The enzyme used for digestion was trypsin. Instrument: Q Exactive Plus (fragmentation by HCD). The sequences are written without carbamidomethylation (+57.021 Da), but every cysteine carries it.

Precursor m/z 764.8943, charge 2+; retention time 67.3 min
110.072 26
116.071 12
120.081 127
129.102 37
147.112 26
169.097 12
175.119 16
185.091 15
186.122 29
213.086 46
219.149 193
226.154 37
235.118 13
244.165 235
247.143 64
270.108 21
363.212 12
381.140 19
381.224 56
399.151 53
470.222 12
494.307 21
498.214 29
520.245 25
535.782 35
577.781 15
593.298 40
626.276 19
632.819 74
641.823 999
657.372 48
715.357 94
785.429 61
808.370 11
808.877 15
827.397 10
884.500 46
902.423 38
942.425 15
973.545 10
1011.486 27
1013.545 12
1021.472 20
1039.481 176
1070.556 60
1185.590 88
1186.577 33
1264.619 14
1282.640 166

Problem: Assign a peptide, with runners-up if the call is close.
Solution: {"VFPN[+0.9840]GEVQYLHPK": "99%"}

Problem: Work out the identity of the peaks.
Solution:
641.82,y11 2+
244.17,y2
219.15,a2
1282.64,y11
120.08,F immonium
715.36,y12 2+
1185.59,y10
632.82,y11-H2O 2+
247.14,b2
785.43,y6
1070.56,y9
381.22,y3
399.15,int. PN[+0.9840]GE
657.37,y5
213.09,int. PN[+0.9840]
884.50,y7
593.30,y10 2+
226.15,y2-H2O
129.10,y1-H2O
535.78,y9 2+
498.21,int. PN[+0.9840]GEV
110.07,H immonium
147.11,y1
494.31,y4
270.11,int. PN[+0.9840]G
626.28,int. PN[+0.9840]GEVQ
185.09,int. PN[+0.9840]-CO
1264.62,y11-H2O
235.12,int. HP
363.21,y3-H2O
1013.55,y8

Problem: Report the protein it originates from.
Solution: Photosystem I reaction center subunit II, chloroplastic (AXG93_3017s1420, A0A176WIF1), residues 162 to 174; number of other genes with the same peptide: 1.